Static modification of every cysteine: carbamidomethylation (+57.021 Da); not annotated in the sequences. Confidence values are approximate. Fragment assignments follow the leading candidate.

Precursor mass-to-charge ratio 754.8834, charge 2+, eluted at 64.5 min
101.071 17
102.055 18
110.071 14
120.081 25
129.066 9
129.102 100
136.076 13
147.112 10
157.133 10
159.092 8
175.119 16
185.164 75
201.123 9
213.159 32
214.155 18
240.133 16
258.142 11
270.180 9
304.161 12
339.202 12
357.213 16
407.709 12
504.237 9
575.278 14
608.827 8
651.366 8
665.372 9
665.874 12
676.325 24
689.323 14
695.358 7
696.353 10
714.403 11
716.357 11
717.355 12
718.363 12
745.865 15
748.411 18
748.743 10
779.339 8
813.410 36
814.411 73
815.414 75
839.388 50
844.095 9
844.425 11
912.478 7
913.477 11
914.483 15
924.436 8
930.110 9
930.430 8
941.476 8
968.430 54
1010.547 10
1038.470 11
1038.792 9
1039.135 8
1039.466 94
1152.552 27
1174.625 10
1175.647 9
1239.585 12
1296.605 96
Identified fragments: {"175.119": "y1+", "304.161": "y2+", "504.237": "y4+", "575.278": "y5+", "676.325": "y6+", "839.388": "y7+", "968.430": "y8+", "1039.466": "y9+", "1152.552": "y10+", "1239.585": "y11+", "1296.605": "y12+", "213.159": "b2+", "270.180": "b3+", "357.213": "b4+", "339.202": "b4-H2O+", "185.164": "a2+", "201.123": "int(SL)", "102.055": "Imm-E", "136.076": "Imm-Y"}
Call: VIGSLAEYTAAEER - 99%
Elemental formula: C65H105N17O24
Calculated mass: 1507.7518 Da
Share of listed intensity explained: 44%
Observed mass: 1507.752 Da

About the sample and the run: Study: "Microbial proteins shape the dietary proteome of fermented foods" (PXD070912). Conditions of this sample: material: tempeh; extract: SDS lysate, S-Trap tryptic peptides. Protease used: trypsin. Fragmentation by HCD; spectra measured on Orbitrap Exploris 480.